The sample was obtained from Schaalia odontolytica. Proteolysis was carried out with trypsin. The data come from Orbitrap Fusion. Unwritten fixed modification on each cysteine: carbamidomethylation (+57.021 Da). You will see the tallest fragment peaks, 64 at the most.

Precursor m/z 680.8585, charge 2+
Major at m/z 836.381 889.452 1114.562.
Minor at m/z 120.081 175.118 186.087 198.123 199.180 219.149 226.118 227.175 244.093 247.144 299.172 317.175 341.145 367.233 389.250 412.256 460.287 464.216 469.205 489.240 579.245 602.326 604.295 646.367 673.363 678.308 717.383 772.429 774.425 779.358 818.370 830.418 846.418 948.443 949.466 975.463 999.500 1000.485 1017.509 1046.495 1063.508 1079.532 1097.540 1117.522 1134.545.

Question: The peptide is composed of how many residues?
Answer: It has 13 residues.

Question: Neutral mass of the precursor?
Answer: Subtract 1.00728 from the m/z and multiply the result by 2: 1359.702 Da.

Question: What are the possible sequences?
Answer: LLANIGTVDDAMK (prob. 0.99)

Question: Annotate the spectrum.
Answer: y4 464.216, y5 579.245, y6 678.308, y7 779.358, y8 836.381, y9 949.466, y10 1063.508, y11 1134.545, b2 227.175, b4 412.256, y8-18 818.370, y11-17 1117.522, a2 199.180
Apparently also in the isolation window: FVPQDQWATLR (2+), giving y1 175.118, b2 247.144, y3 389.250, y4 460.287, y5 646.367, y6 774.425, y7 889.452, y8 1017.509, y9 1114.562